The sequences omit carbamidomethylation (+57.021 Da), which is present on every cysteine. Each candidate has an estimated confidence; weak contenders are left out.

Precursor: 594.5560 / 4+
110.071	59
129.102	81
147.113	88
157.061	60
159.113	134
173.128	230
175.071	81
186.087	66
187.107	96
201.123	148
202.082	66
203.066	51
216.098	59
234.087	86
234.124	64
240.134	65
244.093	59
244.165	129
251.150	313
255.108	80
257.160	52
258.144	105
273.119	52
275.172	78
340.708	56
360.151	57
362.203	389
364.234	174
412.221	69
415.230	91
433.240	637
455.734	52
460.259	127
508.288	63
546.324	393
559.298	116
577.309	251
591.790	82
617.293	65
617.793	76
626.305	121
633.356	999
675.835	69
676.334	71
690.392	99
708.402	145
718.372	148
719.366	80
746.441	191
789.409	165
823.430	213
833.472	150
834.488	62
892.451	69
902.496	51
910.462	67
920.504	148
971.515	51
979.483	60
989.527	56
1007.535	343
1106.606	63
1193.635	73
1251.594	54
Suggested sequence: LHLGSSLDSSNASVSSSLSLASQK
Match confidence: almost certain, 99%
Calculated mass: 2374.1976 Da
Error: -1.1 ppm
Share of listed intensity explained: 84%
Cleavages seen: 18 of 23
Measured neutral mass: 2374.195 Da
Residues the ladder does not order: L1-H2, G4-S5, S6-L7, S10-A12
Labelled peaks: 147.113 y1 +K; 275.172 y2 +Q; 362.203 y3 +S; 433.240 y4 +A; 546.324 y5 +L; 633.356 y6 +S; 746.441 y7 +L; 833.472 y8 +S; 920.504 y9 +S; 1007.535 y10 +S; 1106.606 y11 +V; 1193.635 y12 +S; 251.150 b2 +LH; 364.234 b3 +L; 508.288 b5 +GS; 708.402 b7 +SL; 823.430 b8 +D; 412.221 b8++; 910.462 b9 +S; 455.734 b9++; 591.790 b12++ +SNA; 129.102 y1-H2O; 257.160 y2-H2O; 258.144 y2-NH3; 415.230 y4-H2O; 902.496 y9-H2O; 989.527 y10-H2O; 577.309 b6-H2O; 690.392 b7-H2O; 892.451 b9-H2O; 979.483 b10-H2O; 1251.594 b13-H2O; 626.305 b13-H2O++; 675.835 b14-H2O++; 676.334 b14-NH3++; 157.061 int. SS-H2O; 159.113 int. SV-CO; 173.128 int. SL-CO; 175.071 int. SS; 186.087 int. NA; 187.107 int. SV; 201.123 int. SL; 202.082 int. SN; 203.066 int. DS; 216.098 int. SQ; 255.108 int. SNA-H2O; 273.119 int. SNA; 360.151 int. SSNA; 110.071 imm. H

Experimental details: The sample was sourced from Homo sapiens. Digestion of the proteins employed trypsin. The spectra were recorded with HCD fragmentation.